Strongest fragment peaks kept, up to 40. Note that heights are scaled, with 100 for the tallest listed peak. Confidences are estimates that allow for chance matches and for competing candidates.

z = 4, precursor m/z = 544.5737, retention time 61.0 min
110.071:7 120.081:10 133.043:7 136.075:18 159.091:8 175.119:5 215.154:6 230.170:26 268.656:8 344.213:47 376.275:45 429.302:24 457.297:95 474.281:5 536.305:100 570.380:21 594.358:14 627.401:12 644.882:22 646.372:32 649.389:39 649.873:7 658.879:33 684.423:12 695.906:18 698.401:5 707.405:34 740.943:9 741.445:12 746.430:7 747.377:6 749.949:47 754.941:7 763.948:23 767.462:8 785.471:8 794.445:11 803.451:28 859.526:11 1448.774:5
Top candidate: (tmt)-NILGGTVFREPIIC(cam)K(tmt)
ID confidence: 99%
Mods: a TMT 6/10/11-plex tag on the N-terminus, carbamidomethylation on C14 and a TMT 6/10/11-plex tag on K15
Elemental formula: C93[13C]8H169N23[15N]2O25S
Bond coverage: 13 of 14
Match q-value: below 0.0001
From protein: Isocitrate dehydrogenase [NADP], mitochondrial (Idh2, P54071)
Explained peaks:
immonium F	120.081
immonium C(cam)	133.043
cleaved tag	230.170
y2++	268.656
b1	344.213
y1	376.275
a2	429.302
b2	457.297
y2	536.305
b3	570.380
b9++	594.358
b4	627.401
y8++	646.372
y3	649.389
b10-H2O++	649.873
b10++	658.879
b5	684.423
y9++	695.906
b11-H2O++	698.401
b11++	707.405
y10++	746.430
b12-H2O++	754.941
b12++	763.948
b6-H2O	767.462
b6	785.471
y12-H2O++	794.445
y12++	803.451
y5	859.526

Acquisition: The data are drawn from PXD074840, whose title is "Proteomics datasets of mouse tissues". The biological material was derived from Mus musculus. Conditions of this sample: strain: C57BL/6N; sex: male and female mixed in TMT set. Protein digestion was performed with trypsin. Measured on Orbitrap Exploris 240 (HCD).